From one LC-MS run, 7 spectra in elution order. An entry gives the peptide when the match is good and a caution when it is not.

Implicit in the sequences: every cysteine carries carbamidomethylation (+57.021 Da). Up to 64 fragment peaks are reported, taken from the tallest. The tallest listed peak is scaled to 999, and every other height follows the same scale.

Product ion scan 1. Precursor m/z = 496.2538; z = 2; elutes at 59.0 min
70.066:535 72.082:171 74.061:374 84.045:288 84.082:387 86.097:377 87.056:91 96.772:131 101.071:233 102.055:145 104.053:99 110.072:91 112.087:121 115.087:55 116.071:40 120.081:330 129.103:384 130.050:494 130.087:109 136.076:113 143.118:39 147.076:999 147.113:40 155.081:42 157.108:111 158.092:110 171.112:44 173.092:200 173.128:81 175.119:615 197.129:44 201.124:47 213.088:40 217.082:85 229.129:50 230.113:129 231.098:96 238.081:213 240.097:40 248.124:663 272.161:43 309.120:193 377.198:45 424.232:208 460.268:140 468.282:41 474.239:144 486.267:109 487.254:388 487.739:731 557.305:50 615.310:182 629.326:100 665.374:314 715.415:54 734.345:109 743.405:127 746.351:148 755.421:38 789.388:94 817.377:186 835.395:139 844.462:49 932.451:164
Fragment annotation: 175.119 [y1], 377.198 [y3], 734.345 [y6], 835.395 [y7], 486.267 [b4], 615.310 [b5], 746.351 [b6], 817.377 [b7], 157.108 [y1-H2O], 158.092 [y1-NH3], 229.129 [y2-NH3], 789.388 [a7], 487.254 [p-H2O++], 487.739 [p-NH3++], 72.082 [immonium V], 74.061 [immonium T], 84.045 [immonium E-H2O], 102.055 [immonium E], 104.053 [immonium M], 112.087 [immonium R-NH3]
Possible identities:
#1 RTVEEMAR: 0.99

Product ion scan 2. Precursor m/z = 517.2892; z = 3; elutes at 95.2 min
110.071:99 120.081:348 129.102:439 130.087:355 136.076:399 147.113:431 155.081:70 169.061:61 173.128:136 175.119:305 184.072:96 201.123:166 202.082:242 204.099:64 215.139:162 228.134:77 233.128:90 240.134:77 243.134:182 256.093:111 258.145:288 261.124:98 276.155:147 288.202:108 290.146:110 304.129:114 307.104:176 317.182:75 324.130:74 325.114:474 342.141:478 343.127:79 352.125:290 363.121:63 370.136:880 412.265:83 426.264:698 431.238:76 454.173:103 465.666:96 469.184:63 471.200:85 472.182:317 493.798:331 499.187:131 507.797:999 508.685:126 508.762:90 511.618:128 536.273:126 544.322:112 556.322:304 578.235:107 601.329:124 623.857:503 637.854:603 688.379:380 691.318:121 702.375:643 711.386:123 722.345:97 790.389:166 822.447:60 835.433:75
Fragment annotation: 147.113 [y1], 276.155 [y2], 536.273 [y4], 426.264 [b7++], 507.797 [b8++], 556.322 [b9++], 637.854 [b10++], 702.375 [b11++], 129.102 [y1-H2O], 130.087 [y1-NH3], 258.145 [y2-H2O], 688.379 [y11-H2O++], 511.618 [p-NH3+++], 136.076 [immonium Y]
Possible identities:
#1 RRPITVQYPYEK: 0.90

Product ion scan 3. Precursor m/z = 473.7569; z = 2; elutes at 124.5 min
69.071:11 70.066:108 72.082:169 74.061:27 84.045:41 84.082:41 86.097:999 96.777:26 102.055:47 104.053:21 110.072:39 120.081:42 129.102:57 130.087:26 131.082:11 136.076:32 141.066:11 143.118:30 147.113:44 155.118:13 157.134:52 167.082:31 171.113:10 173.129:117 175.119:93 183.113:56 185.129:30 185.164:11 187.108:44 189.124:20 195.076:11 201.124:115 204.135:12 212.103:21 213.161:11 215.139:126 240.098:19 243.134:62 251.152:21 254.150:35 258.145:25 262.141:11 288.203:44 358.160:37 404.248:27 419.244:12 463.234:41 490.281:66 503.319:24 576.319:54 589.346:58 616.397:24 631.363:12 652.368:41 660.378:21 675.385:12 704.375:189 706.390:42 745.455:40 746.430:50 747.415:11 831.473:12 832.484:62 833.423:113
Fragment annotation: 175.119 [y1], 288.203 [y2], 419.244 [y3], 490.281 [y4], 589.346 [y5], 704.375 [y6], 833.423 [y7], 243.134 [b2], 358.160 [b3], 215.139 [a2], 143.118 [int(VA-CO)], 171.113 [int(VA)], 72.082 [immonium V], 84.045 [immonium E-H2O], 86.097 [immonium L/I], 102.055 [immonium E], 104.053 [immonium M]
Possible identities:
#1 IEDVAMLR: 0.99

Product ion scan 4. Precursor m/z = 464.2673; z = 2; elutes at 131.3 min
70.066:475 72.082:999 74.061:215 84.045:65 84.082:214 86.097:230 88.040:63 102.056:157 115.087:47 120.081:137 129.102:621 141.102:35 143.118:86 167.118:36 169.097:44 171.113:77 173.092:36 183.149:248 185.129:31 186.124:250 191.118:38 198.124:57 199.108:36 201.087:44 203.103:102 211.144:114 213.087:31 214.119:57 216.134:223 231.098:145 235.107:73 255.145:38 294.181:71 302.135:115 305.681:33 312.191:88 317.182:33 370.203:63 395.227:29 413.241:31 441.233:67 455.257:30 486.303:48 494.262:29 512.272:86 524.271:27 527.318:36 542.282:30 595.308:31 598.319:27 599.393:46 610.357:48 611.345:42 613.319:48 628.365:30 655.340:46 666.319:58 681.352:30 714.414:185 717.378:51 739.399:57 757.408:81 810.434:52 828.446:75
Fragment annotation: 486.303 [y4], 599.393 [y5], 714.414 [y6], 214.119 [b2], 255.145 [y2-NH3], 186.124 [a2], 455.257 [p-H2O++], 294.181 [int(TIP-H2O)], 312.191 [int(TIP)], 70.066 [immonium P], 72.082 [immonium V], 74.061 [immonium T], 86.097 [immonium L/I], 88.040 [immonium D]
Possible identities:
#1 NVDLTIPR: 0.55
#2 NVDITIPR: 0.30

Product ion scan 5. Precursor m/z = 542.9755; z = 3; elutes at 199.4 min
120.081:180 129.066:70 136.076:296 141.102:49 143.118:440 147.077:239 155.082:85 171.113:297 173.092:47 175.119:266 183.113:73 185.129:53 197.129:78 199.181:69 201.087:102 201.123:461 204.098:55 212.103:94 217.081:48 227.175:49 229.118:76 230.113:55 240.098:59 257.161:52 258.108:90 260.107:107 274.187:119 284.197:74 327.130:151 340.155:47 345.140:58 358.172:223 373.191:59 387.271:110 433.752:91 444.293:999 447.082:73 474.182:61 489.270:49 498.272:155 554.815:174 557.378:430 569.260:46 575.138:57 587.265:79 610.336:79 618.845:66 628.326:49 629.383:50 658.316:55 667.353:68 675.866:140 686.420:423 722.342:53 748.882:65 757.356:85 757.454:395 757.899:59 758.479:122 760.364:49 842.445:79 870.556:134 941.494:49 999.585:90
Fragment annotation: 175.119 [y1], 274.187 [y2], 387.271 [y3], 444.293 [y4], 557.378 [y5], 686.420 [y6], 757.454 [y7], 999.585 [y9], 171.113 [b2], 284.197 [b3], 628.326 [b6], 941.494 [b9], 257.161 [y2-NH3], 143.118 [a2], 173.092 [int(AE-CO)], 183.113 [int(LS-H2O)], 185.129 [int(LA)], 201.087 [int(AE)], 201.123 [int(LS)], 217.081 [int(SE)], 230.113 [int(EQ-CO)], 240.098 [int(EQ-H2O)], 258.108 [int(EQ)], 327.130 [int(SEQ-H2O)], 345.140 [int(SEQ)], 474.182 [int(SEQE)]
Possible identities:
#1 AVLSEQELAELGIVR: 0.99

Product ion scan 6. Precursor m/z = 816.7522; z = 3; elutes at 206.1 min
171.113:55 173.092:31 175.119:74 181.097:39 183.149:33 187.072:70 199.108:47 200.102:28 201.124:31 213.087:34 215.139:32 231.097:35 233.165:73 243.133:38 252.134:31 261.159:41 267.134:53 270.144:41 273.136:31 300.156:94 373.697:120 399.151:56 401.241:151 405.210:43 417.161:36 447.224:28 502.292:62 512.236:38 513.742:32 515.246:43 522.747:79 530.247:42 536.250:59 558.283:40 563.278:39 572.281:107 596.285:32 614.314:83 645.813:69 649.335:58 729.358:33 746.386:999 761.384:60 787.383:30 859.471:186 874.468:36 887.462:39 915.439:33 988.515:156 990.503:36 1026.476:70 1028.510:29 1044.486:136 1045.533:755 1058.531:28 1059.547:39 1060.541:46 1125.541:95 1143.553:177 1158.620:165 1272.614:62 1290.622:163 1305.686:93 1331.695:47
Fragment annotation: 175.119 [y1], 405.210 [y3], 536.250 [y4], 649.335 [y5], 746.386 [y6], 373.697 [y6++], 859.471 [y7], 988.515 [y8], 1045.533 [y9], 1158.620 [y10], 1305.686 [y11], 231.097 [b2], 417.161 [b4], 530.247 [b5], 787.383 [b7], 915.439 [b8], 1044.486 [b9], 522.747 [b9++], 1143.553 [b10], 572.281 [b10++], 1290.622 [b11], 645.813 [b11++], 729.358 [y6-NH3], 1028.510 [y9-NH3], 213.087 [b2-H2O], 399.151 [b4-H2O], 512.236 [b5-H2O], 1026.476 [b9-H2O], 513.742 [b9-H2O++], 1125.541 [b10-H2O], 563.278 [b10-H2O++], 1272.614 [b11-H2O], 171.113 [int(IG)], 187.072 [int(GE)], 215.139 [int(EI-CO)], 233.165 [int(FI-CO)], 243.133 [int(EI)], 261.159 [int(FI)], 300.156 [int(GEI)], 447.224 [int(FIGE)], 515.246 [int(KEQE)]
Possible identities:
#1 ETGEIKEQEVFIGELPLMTER: 0.99

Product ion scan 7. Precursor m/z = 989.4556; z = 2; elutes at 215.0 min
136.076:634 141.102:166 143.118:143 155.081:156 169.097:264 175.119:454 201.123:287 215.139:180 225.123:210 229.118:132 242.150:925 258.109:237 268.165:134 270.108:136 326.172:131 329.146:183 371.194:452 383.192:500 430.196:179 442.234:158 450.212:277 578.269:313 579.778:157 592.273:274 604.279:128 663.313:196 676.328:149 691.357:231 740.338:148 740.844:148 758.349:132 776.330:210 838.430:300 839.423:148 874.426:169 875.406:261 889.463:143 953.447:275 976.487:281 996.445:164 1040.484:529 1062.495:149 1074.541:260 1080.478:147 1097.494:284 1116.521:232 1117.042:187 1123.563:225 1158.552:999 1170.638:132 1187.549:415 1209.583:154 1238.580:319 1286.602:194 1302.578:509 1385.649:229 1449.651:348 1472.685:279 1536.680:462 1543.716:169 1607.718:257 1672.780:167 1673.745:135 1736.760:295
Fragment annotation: 175.119 [y1], 450.212 [y3], 578.269 [y4], 691.357 [y5], 838.430 [y6], 953.447 [y7], 1040.484 [y8], 1187.549 [y9], 1302.578 [y10], 1449.651 [y11], 1536.680 [y12], 1607.718 [y13], 1736.760 [y14], 242.150 [b2], 371.194 [b3], 442.234 [b4], 676.328 [b6], 976.487 [y8-CH4SO], 1238.580 [y10-CH4SO], 1385.649 [y11-CH4SO], 1472.685 [y12-CH4SO], 1543.716 [y13-CH4SO], 225.123 [b2-NH3], 329.146 [int(QEA)]
Possible identities:
#1 LQEASFDFSDFLQQM[+15.9949]R: 0.99

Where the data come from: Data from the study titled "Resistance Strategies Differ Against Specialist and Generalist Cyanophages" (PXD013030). Proteins were digested with trypsin. For these measurements the instrument was Q Exactive and fragmentation was done by HCD.